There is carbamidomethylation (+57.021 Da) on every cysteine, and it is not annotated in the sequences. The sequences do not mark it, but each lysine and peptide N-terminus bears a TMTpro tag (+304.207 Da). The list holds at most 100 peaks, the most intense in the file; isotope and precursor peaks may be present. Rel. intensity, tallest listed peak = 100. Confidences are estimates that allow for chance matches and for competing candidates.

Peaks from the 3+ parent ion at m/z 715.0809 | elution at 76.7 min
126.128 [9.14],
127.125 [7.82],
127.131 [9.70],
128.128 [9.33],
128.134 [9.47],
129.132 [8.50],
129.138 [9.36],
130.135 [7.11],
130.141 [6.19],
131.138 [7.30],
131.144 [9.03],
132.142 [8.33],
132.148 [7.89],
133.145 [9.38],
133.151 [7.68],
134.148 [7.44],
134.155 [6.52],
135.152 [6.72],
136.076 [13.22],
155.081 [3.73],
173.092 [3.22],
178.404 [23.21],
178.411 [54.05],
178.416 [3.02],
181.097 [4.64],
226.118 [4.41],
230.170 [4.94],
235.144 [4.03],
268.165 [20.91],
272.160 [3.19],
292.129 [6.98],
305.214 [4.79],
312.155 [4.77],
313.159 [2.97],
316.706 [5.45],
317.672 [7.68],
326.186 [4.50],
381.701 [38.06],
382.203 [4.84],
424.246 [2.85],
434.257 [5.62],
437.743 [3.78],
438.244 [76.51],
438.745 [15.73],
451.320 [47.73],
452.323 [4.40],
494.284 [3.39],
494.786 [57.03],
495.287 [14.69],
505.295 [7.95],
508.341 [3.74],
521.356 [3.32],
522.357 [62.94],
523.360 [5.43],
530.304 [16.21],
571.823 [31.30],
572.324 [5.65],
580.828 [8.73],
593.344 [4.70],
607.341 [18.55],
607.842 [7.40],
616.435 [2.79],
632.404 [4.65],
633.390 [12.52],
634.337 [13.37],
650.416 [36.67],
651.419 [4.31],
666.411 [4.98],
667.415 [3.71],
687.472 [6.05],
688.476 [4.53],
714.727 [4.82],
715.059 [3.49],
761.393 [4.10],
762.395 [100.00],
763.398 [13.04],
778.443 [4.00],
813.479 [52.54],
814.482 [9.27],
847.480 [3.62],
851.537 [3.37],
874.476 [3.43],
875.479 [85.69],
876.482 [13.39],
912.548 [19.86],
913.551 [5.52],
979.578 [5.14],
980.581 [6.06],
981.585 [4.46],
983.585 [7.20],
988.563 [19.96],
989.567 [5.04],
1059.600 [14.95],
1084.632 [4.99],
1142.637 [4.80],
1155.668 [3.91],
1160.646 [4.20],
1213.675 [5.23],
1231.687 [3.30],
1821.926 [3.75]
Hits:
* EAEQILATAVYQAK [99%]
Modifications: only the fixed ones | Elemental formula: C84[13C]14H161N19[15N]4O29 | Error: +1.3 ppm | Matched intensity: 59% | Cleavages seen: 13 of 13 | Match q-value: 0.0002 | Protein match: Mediator of RNA polymerase II transcription subunit 4 (MED4, Q9NPJ6) | Protein positions: 116-129 | Protein's organism: Homo sapiens | Precursor neutral mass: 2142.221 Da
Ion assignments: 451.320: y1; 522.357: y2; 650.416: y3; 813.479: y4; 912.548: y5; 983.585: y6; 1084.632: y7; 1155.668: y8; 434.257: b1; 505.295: b2; 634.337: b3; 762.395: b4; 875.479: b5; 988.563: b6; 1059.600: b7; 1160.646: b8; 1231.687: b9; 632.404: y3-H2O; 633.390: y3-NH3; 1142.637: b8-H2O; 1213.675: b9-H2O; 847.480: a5; 155.081: int. AT-H2O; 173.092: int. AT; 272.160: int. TAV; 292.129: int. YQ; 136.076: immonium Y; 305.214: whole tag; 126.128: reporter ion; 127.125: reporter ion; 127.131: reporter ion; 128.128: reporter ion; 128.134: reporter ion; 129.132: reporter ion; 129.138: reporter ion; 130.135: reporter ion; 130.141: reporter ion; 131.138: reporter ion; 131.144: reporter ion; 132.142: reporter ion; 132.148: reporter ion; 133.145: reporter ion; 133.151: reporter ion; 134.148: reporter ion; 134.155: reporter ion; 135.152: reporter ion; 452.323: y1 isotope; 523.360: y2 isotope; 651.419: y3 isotope; 763.398: b4 isotope; 814.482: y4 isotope; 876.482: b5 isotope; 913.551: y5 isotope; 989.567: b6 isotope

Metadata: Organism of origin: Homo sapiens. Recorded for this sample: strain: HCT116; material: cell lysate; extract: soluble fraction after 48-58 °C heat gradient; multiplexed treatments: water control, O-acetyl-ADP-ribose, ADP-ribose, nicotinamide, NAD, AMP (1 mM each). Digestion enzyme: trypsin. Run on Orbitrap Fusion Lumos, fragmented with HCD.